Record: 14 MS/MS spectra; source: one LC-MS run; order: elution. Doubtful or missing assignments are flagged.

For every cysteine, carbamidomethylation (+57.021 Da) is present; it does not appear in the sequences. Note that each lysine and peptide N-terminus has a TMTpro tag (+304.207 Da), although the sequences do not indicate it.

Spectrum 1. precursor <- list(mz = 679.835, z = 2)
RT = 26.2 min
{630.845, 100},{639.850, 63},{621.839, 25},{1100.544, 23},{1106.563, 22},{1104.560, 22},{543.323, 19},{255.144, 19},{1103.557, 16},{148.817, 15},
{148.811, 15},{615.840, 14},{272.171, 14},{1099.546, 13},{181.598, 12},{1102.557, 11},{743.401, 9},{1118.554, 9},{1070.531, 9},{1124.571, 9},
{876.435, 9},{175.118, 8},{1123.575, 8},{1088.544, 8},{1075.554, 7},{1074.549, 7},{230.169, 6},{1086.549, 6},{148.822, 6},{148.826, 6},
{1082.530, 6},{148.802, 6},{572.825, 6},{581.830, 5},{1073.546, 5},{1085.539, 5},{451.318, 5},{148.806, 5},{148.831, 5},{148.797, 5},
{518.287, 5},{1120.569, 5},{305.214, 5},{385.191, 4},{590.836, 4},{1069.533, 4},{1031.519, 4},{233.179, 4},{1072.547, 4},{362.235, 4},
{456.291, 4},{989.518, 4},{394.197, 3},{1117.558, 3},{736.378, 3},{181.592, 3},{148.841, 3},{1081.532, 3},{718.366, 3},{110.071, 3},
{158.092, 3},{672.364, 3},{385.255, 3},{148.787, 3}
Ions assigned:
precursor-H3PO4++ 630.845
y5+ 543.323
y2-NH3+ 255.144
y2+ 272.171
y7+ 743.401
b7-H3PO4+ 876.435
y1+ 175.118
b3-H3PO4+ 518.287
cleaved tag 305.214
b1+ 362.235
y4+ 456.291
b8-H3PO4+ 989.518
b5-H3PO4+ 718.366
y1-NH3+ 158.092
y6+ 672.364
y3+ 385.255
Plausible peptides:
1) GSS(+79.97)AESALPR | 0.70
2) GS(+79.97)SAESALPR | 0.30
These differ only in where the modification sits.
Measured neutral mass: 1357.655 Da

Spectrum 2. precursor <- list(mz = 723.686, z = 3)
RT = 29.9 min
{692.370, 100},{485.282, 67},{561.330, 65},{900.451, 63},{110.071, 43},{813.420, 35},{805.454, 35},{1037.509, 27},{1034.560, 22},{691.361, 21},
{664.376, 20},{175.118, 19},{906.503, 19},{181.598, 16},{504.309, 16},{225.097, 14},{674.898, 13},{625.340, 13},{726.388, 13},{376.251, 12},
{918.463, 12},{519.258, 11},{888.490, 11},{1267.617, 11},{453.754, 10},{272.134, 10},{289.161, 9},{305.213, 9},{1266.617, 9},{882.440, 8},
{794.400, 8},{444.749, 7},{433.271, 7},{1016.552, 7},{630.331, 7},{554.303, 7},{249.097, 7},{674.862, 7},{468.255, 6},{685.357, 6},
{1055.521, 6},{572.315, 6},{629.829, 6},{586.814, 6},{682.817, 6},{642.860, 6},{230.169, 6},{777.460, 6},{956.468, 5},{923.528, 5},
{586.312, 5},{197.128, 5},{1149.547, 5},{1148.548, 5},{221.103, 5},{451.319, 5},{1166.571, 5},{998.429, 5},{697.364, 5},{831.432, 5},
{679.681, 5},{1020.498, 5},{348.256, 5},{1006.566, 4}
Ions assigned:
b5+ 692.370
y4+ 485.282
b4+ 561.330
y9-H3PO4+ 900.451
imm. H 110.071
y8-H3PO4+ 813.420
b6+ 805.454
y10-H3PO4+ 1037.509
b8+ 1034.560
a5+ 664.376
y1+ 175.118
b7+ 906.503
b3+ 504.309
int. HS 225.097
y6-H3PO4+ 625.340
y7-H3PO4+ 726.388
b1+ 376.251
y10-H3PO4++ 519.258
b7-H2O+ 888.490
y12-H3PO4+ isotope 1267.617
y2-NH3+ 272.134
y2+ 289.161
cleaved tag 305.213
y12-H3PO4+ 1266.617
b2+ 433.271
b8-H2O+ 1016.552
b10++ isotope 630.331
y5-H3PO4+ 554.303
y4-NH3+ 468.255
b10++ 629.829
b9++ isotope 586.814
a6+ 777.460
b9++ 586.312
int. PV 197.128
y9+ 998.429
a1+ 348.256
a8+ 1006.566
Plausible peptides:
1) AGAGMITQHSSTAS(+79.97)PVNR | 0.95
PTMs: phosphorylation on S14 | Calculated mass: 2168.0370 Da | Measured neutral mass: 2168.036 Da

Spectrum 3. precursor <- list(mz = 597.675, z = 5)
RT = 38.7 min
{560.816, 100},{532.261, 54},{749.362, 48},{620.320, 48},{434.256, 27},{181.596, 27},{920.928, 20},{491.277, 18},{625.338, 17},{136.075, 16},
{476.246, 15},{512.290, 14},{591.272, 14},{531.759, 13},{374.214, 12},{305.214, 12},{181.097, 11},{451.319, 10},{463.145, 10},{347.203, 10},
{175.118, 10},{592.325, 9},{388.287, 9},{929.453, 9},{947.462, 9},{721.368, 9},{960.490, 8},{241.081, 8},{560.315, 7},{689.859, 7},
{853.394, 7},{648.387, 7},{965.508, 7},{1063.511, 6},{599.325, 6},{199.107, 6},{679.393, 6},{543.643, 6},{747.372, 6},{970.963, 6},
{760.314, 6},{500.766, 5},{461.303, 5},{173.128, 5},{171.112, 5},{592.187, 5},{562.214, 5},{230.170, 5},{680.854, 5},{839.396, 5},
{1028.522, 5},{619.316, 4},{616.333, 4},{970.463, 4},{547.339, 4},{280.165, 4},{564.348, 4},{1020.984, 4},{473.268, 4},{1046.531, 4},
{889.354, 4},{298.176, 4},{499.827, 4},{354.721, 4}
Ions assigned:
y7++ 560.816
b4+ 749.362
b3+ 620.320
b1+ 434.256
y13-H3PO4++ 920.928
b2+ 491.277
y8++ 625.338
imm. Y 136.075
y4+ 476.246
y6++ 512.290
y5+ 591.272
y7+++ 374.214
cleaved tag 305.214
int. PT-H2O 181.097
y3+ 347.203
y1+ 175.118
a3+ 592.325
b6-H2O+ 929.453
b6+ 947.462
a4+ 721.368
y9++ 689.859
int. PT 199.107
y10++ 747.372
y14-H3PO4++ isotope 970.963
int. PT-CO 171.112
y9-H2O++ 680.854
y12-H3PO4++ 839.396
b7-H2O+ 1028.522
y8-H2O++ 616.333
y14-H3PO4++ 970.463
int. PTV-H2O 280.165
y15-H3PO4++ 1020.984
b2-H2O+ 473.268
b7+ 1046.531
int. PTV 298.176
Plausible peptides:
1) EGEEPTVYS(+79.97)DDEEPKDETAR | 0.99
PTMs: phosphorylation on S9 | Calculated mass: 2983.3469 Da | Measured neutral mass: 2983.339 Da

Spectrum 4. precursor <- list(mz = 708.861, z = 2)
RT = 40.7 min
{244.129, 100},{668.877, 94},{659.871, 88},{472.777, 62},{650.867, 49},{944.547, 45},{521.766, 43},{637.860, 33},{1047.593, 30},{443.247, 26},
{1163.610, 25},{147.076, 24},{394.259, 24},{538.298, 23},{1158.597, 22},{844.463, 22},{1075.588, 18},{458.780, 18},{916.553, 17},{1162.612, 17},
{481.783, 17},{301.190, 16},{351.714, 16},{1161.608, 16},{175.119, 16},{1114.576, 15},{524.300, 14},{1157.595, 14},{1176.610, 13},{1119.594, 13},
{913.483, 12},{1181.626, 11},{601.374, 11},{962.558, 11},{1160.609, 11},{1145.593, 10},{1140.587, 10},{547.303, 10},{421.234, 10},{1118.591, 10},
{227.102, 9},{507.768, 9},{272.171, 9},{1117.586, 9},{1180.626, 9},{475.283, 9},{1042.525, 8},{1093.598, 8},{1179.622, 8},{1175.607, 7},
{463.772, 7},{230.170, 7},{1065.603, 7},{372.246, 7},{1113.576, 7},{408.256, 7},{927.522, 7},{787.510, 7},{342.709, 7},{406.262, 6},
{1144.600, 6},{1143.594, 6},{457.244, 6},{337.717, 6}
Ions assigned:
precursor-H3PO4++ 659.871
y10+ 844.463
y1+ 175.119
y11-H3PO4+ 913.483
b2-H3PO4+ 475.283
b1+ 406.262
y11-H3PO4++ 457.244
Plausible peptides:
1) TS(+79.97)GGAGGLGSLR | 0.90
PTMs: phosphorylation on S2 | Calculated mass: 1415.7094 Da | Measured neutral mass: 1415.707 Da

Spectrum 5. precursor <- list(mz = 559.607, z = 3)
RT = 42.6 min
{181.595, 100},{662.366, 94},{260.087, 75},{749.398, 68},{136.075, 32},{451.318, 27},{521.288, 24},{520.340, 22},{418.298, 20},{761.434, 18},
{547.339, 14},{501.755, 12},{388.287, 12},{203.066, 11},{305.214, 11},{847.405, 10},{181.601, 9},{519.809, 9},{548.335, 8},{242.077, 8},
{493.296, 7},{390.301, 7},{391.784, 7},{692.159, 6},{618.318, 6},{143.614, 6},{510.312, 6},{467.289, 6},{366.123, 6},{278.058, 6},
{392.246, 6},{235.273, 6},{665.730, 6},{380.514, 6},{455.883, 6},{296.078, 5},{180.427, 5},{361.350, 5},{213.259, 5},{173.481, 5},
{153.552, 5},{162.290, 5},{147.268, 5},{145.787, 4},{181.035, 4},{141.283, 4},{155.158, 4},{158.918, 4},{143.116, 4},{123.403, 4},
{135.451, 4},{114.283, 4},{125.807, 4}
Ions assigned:
b4+ 749.398
imm. Y 136.075
y1+ 451.318
b2+ 521.288
y2-H3PO4+ 520.340
cleaved tag 305.214
a2+ 493.296
y2+ 618.318
b1+ 392.246
Plausible peptides:
1) SELDYM(+15.99)S(+79.97)K | 0.99
PTMs: oxidation on M6 and phosphorylation on S7 | Calculated mass: 1675.8025 Da | Measured neutral mass: 1675.799 Da

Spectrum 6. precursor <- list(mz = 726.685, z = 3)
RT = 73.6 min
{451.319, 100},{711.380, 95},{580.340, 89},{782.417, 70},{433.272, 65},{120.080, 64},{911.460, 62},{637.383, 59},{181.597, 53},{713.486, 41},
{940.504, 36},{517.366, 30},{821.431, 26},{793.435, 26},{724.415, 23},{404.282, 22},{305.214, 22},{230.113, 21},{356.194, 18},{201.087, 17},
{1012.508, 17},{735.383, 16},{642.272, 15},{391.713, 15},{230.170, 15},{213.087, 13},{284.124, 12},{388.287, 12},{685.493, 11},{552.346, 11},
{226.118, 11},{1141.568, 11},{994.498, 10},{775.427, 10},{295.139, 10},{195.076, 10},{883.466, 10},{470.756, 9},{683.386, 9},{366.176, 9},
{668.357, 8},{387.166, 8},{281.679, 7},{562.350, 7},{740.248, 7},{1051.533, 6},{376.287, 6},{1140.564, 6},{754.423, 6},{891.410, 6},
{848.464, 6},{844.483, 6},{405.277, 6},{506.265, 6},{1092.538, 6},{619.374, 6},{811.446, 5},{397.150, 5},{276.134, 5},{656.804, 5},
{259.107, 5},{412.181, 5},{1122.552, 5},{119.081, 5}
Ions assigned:
y1+ 451.319
b3+ 711.380
b2+ 580.340
b4+ 782.417
b1+ 433.272
imm. F 120.080
b5+ 911.460
y3+ 637.383
y6-H3PO4+ 940.504
y5-H3PO4+ 793.435
y4+ 724.415
cleaved tag 305.214
int. TQ 230.113
int. AE 201.087
b6+ 1012.508
a2+ 552.346
b6-H2O+ 994.498
a5+ 883.466
y6-H3PO4++ 470.756
a3+ 683.386
y2-H2O++ 281.679
y2-H2O+ 562.350
b7+ 1140.564
a4+ 754.423
y5+ 891.410
a1+ 405.277
y3-H2O+ 619.374
int. QF 276.134
b7-H2O+ 1122.552
Plausible peptides:
1) QFMAETQFS(+79.97)SGEK | 0.98
PTMs: phosphorylation on S9 | Calculated mass: 2177.0361 Da | Measured neutral mass: 2177.033 Da

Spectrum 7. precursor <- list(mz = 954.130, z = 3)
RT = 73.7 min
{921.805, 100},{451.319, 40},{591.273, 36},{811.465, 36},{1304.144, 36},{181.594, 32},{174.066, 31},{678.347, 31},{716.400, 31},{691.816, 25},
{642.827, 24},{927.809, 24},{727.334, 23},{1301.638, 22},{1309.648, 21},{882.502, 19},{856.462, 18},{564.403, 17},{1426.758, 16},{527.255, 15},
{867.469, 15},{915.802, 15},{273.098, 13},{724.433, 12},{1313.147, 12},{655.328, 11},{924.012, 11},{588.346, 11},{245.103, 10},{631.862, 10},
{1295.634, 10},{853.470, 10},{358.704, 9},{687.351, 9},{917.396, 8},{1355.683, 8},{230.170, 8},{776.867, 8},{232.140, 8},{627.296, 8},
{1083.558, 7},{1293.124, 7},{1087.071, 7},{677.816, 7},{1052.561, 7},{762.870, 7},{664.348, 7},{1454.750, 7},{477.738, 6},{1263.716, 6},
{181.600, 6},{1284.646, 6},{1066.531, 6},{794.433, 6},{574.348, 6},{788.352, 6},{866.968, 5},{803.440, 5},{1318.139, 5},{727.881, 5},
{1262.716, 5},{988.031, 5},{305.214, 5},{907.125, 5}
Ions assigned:
y5+ 591.273
b8++ 588.346
b9++ 631.862
y8-H3PO4+ 917.396
y2+ 232.140
b9+ isotope 1263.716
b13-NH3++ 794.433
y7-H3PO4+ 788.352
b14++ 866.968
b9+ 1262.716
b16++ 988.031
cleaved tag 305.214
Plausible peptides:
1) TARPFGIQSPGTSQIEQS(+79.97)PMMGR | 0.90
PTMs: phosphorylation on S18 | Calculated mass: 2859.3733 Da | Measured neutral mass: 2859.368 Da

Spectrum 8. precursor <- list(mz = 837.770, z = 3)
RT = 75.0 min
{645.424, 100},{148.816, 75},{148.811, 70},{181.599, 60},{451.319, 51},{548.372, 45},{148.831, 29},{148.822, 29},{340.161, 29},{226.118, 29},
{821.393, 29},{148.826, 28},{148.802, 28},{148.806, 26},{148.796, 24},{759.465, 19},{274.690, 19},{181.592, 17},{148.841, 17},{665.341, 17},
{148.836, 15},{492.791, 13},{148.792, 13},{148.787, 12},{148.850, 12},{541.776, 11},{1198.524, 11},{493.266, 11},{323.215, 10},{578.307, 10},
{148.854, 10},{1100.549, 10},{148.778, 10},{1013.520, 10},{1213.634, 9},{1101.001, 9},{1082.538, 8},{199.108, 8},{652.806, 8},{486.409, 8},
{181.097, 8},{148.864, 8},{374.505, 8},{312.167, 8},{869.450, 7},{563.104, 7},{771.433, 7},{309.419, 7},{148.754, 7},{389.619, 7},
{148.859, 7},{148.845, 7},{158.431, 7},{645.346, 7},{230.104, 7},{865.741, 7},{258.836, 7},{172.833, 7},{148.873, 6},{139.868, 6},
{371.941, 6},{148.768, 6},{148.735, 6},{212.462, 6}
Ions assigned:
y3+ 645.424
y1+ 451.319
y2+ 548.372
int. PQN 340.161
b6-H3PO4+ 821.393
y4+ 759.465
y2++ 274.690
b4+ 665.341
y6++ 492.791
b9-H2O+ 1198.524
y3++ 323.215
b3+ 578.307
Plausible peptides:
1) GESSSS(+79.97)PISLPTPQNPPK | 0.60
2) GESSS(+79.97)SPISLPTPQNPPK | 0.25
These differ only in where the modification sits.
Measured neutral mass: 2510.288 Da

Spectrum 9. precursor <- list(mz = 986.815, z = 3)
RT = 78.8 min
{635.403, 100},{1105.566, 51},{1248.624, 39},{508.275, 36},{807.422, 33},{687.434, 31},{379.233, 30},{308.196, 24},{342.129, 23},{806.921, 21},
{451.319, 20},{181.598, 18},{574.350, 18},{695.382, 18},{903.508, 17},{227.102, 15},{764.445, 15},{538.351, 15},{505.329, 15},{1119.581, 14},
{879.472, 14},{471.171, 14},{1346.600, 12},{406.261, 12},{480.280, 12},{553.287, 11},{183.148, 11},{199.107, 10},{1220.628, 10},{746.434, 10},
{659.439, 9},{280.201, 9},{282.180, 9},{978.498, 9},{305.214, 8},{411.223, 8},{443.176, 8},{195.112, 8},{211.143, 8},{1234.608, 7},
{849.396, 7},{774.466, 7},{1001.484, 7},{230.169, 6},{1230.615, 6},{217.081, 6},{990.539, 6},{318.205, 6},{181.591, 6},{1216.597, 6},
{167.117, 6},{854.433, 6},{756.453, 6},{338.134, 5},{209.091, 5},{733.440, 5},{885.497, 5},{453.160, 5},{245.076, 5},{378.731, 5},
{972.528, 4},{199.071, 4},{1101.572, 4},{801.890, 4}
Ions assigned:
y3+ 635.403
y7+ 1105.566
b9-H3PO4+ 1248.624
int. PPLAE 508.275
y12++ isotope 807.422
b4-H3PO4+ 687.434
int. PPLA 379.233
int. PPL 308.196
int. PED 342.129
y12++ 806.921
y1+ 451.319
b3-H3PO4+ 574.350
b6-H3PO4+ 903.508
int. EP 227.102
y4+ 764.445
y2+ 538.351
b2+ 505.329
b8-H3PO4+ 1119.581
y5+ 879.472
int. EPED 471.171
b9+ 1346.600
b1+ 406.261
y7++ 553.287
int. PL-CO 183.148
int. EP-CO 199.107
y4-H2O+ 746.434
int. PLA 282.180
cleaved tag 305.214
int. PLAE 411.223
int. SEEP 443.176
int. PP 195.112
int. PL 211.143
y8+ 1234.608
b5-H3PO4+ 774.466
b6+ 1001.484
int. SE 217.081
b7-H3PO4+ 990.539
y3++ 318.205
y8-H2O+ 1216.597
int. PP-CO 167.117
b5-H2O+ 854.433
int. EP-H2O 209.091
int. ED 245.076
int. SE-H2O 199.071
Plausible peptides:
1) TVS(+79.97)ISESEEPPLAEPEDEPSK | 0.98
PTMs: phosphorylation on S3 | Calculated mass: 2957.4292 Da | Measured neutral mass: 2957.423 Da

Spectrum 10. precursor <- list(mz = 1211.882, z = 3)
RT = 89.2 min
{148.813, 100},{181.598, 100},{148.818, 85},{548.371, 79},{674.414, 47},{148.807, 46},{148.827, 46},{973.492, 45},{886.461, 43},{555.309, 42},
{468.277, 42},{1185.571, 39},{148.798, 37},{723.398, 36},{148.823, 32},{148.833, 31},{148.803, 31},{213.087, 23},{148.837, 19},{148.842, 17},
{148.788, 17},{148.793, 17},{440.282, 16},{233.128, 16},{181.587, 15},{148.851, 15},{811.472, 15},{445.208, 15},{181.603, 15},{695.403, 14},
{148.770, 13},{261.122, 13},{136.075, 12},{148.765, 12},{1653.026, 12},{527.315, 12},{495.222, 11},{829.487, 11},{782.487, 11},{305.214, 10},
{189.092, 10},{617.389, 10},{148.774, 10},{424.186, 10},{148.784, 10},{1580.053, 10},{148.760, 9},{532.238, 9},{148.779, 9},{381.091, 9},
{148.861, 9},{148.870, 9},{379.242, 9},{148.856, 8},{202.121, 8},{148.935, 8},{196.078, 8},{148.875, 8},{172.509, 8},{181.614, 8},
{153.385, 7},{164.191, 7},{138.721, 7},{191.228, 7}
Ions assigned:
y2+ 548.371
y4-H3PO4+ 674.414
b6+ 973.492
b5+ 886.461
b2+ 555.309
b1+ 468.277
b8+ 1185.571
b4+ 723.398
a1+ 440.282
y5-H3PO4+ 811.472
a4+ 695.403
imm. Y 136.075
a2+ 527.315
int. PYYA 495.222
cleaved tag 305.214
y3-H3PO4+ 617.389
int. PYY 424.186
Plausible peptides:
1) YSPAYSPDPYYASESEYWTYHGS(+79.97)PK | 0.90
PTMs: phosphorylation on S23 | Calculated mass: 3632.6310 Da | Measured neutral mass: 3632.624 Da

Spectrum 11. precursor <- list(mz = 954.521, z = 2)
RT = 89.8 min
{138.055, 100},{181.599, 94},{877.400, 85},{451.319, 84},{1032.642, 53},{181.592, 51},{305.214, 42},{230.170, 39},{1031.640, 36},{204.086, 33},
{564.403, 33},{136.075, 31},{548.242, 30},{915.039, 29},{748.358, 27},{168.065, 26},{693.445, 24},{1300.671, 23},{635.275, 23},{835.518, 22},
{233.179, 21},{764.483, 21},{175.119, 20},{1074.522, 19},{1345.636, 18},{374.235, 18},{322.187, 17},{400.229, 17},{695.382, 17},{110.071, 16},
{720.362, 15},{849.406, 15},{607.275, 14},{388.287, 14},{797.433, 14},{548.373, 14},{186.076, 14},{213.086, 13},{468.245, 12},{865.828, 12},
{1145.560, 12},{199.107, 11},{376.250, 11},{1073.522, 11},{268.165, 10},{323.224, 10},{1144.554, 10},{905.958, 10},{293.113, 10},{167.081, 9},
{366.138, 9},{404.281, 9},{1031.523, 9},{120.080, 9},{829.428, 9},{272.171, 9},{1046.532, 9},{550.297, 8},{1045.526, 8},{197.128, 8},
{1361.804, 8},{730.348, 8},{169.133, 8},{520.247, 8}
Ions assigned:
b4+ 877.400
y1+ 451.319
cleaved tag 305.214
y7+ 1031.640
y2+ 564.403
imm. Y 136.075
b1+ 548.242
b3+ 748.358
y3+ 693.445
b2+ 635.275
y5+ 835.518
y4+ 764.483
a3+ 720.362
a4+ 849.406
a2+ 607.275
int. PVAAE 468.245
b7+ isotope 1145.560
b6+ 1073.522
int. PVA 268.165
b7+ 1144.554
a6+ isotope 1046.532
a6+ 1045.526
b3-H2O+ 730.348
a1+ 520.247
Plausible peptides:
1) Y(+79.97)SLEPVAAELK | 0.99
PTMs: phosphorylation on Y1 | Calculated mass: 1907.0302 Da | Measured neutral mass: 1907.027 Da

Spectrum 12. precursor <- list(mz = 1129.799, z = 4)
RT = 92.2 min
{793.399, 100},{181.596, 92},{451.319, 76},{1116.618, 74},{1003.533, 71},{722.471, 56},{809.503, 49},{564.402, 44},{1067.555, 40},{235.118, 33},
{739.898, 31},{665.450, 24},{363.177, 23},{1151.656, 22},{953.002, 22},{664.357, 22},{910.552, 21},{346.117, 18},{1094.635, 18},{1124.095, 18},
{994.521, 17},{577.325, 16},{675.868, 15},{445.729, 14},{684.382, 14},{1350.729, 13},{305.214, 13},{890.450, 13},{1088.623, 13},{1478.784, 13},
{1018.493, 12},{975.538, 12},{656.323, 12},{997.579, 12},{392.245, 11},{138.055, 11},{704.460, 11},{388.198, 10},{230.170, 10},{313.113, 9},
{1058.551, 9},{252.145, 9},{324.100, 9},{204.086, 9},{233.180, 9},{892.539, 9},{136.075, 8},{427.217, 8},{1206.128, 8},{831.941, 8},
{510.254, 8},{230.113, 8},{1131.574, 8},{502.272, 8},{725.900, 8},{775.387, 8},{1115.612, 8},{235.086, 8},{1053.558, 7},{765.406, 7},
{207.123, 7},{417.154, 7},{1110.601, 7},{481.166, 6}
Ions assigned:
b6+ 793.399
y1+ 451.319
b9+ 1116.618
b8+ 1003.533
y4+ 722.471
y5+ 809.503
y2+ 564.402
b18++ 1067.555
int. PH 235.118
b12++ 739.898
y3+ 665.450
int. PHQ 363.177
y9+ 1151.656
b16++ 953.002
b5+ 664.357
y6+ 910.552
int. CGQ 346.117
y8+ 1094.635
b19++ 1124.095
b17-H2O++ 994.521
b4+ 577.325
b11++ 675.868
b11+ 1350.729
cleaved tag 305.214
b7+ 890.450
a9+ 1088.623
b12+ 1478.784
a8+ 975.538
int. PSLETQ 656.323
y7+ 997.579
b1+ 392.245
y4-H2O+ 704.460
b18-H2O++ 1058.551
int. YC 324.100
y6-H2O+ 892.539
imm. Y 136.075
int. SEPL 427.217
b14++ 831.941
int. TQ 230.113
b6-H2O+ 775.387
a6+ 765.406
int. PH-CO 207.123
int. CGQA 417.154
Plausible peptides:
1) SGGASEPLLPHQPSLETQLYCGQAEGGS(+79.97)EGPSTSGTLK | 0.65
2) SGGASEPLLPHQPSLET(+79.97)QLYCGQAEGGSEGPSTSGTLK | 0.20
3) SGGASEPLLPHQPSLETQLY(+79.97)CGQAEGGSEGPSTSGTLK | 0.15
These differ only in where the modification sits.
Measured neutral mass: 4515.167 Da

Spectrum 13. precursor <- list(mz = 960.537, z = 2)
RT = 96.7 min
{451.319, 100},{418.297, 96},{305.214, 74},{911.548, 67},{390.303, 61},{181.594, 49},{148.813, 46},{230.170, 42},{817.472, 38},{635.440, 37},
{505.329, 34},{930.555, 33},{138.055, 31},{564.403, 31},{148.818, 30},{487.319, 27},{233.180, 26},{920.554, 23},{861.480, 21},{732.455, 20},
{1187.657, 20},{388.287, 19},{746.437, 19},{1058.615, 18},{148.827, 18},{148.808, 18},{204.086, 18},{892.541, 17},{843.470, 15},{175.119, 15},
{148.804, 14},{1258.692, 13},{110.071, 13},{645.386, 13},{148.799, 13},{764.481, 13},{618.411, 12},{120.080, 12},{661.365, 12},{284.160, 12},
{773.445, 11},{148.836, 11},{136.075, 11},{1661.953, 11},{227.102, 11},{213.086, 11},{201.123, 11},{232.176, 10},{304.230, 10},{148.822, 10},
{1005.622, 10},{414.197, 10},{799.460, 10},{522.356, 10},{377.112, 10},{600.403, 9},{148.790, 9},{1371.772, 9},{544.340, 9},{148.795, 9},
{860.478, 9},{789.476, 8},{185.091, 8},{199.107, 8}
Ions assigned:
y1+ 451.319
b1+ 418.297
cleaved tag 305.214
precursor-H3PO4++ 911.548
a1+ 390.303
b6-H3PO4+ 817.472
y3+ 635.440
b2+ 505.329
b7-H3PO4+ 930.555
y2+ 564.403
b2-H2O+ 487.319
b9-H3PO4+ 1187.657
b5-H3PO4+ 746.437
b8-H3PO4+ 1058.615
y5+ 892.541
b10-H3PO4+ 1258.692
b4-H3PO4+ 645.386
y4+ 764.481
y3-NH3+ 618.411
y6+ 1005.622
b11-H3PO4+ 1371.772
b3-H2O+ 544.340
Plausible peptides:
1) ISGT(+79.97)TALQEALK | 0.60
2) ISGTT(+79.97)ALQEALK | 0.30
3) IS(+79.97)GTTALQEALK | 0.10
These differ only in where the modification sits.
Measured neutral mass: 1919.059 Da

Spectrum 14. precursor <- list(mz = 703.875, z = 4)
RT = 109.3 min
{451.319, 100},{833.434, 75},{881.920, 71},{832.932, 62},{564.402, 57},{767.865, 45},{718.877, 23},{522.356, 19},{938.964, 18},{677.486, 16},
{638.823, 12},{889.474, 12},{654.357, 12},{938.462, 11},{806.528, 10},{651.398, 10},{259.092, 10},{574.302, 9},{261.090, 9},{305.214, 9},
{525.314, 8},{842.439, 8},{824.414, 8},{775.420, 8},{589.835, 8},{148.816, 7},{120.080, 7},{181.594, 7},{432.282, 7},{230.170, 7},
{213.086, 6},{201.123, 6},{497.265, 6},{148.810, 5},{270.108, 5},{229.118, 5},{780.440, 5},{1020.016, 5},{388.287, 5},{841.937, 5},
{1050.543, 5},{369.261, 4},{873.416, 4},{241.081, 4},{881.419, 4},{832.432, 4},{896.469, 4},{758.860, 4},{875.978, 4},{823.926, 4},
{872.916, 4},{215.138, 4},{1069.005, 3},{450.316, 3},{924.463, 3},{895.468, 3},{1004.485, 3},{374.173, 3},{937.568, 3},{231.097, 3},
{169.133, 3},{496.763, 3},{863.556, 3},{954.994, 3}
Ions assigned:
y1+ 451.319
b10-H3PO4++ isotope 833.434
b10++ 881.920
b10-H3PO4++ 832.932
y2+ 564.402
b8++ 767.865
b8-H3PO4++ 718.877
b11++ isotope 938.964
y3+ 677.486
b6++ 638.823
b11-H3PO4++ 889.474
b7-H3PO4++ 654.357
b11++ 938.462
y4+ 806.528
int. EE 259.092
b5++ 574.302
int. ME 261.090
cleaved tag 305.214
b5-H3PO4++ 525.314
b9++ 824.414
b9-H3PO4++ 775.420
b6-H3PO4++ 589.835
b3-H3PO4++ 432.282
int. ID-CO 201.123
int. ID 229.118
b1++ 369.261
b10-H2O++ isotope 873.416
int. EE-H2O 241.081
b8-H2O++ 758.860
b10-H2O++ 872.916
int. IME 374.173
y5+ 937.568
int. EE-CO 231.097
b3-H3PO4+ 863.556
b12-H3PO4++ 954.994
Plausible peptides:
1) KGS(+79.97)GEEEEIDIMELLK | 0.99
PTMs: phosphorylation on S3 | Calculated mass: 2811.4799 Da | Measured neutral mass: 2811.471 Da

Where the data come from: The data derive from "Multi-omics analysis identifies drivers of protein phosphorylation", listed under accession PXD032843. Organism of origin: Mus musculus. The sample: strain: Collaborative Cross strains (mixed in multiplex); material: heart; treatment: fasted 6 hours; extract: Fe-NTA phosphopeptide enrichment; multiplexed samples: male and female mice of 58 Collaborative Cross strains plus pooled reference. Digested with trypsin. Acquired with HCD fragmentation.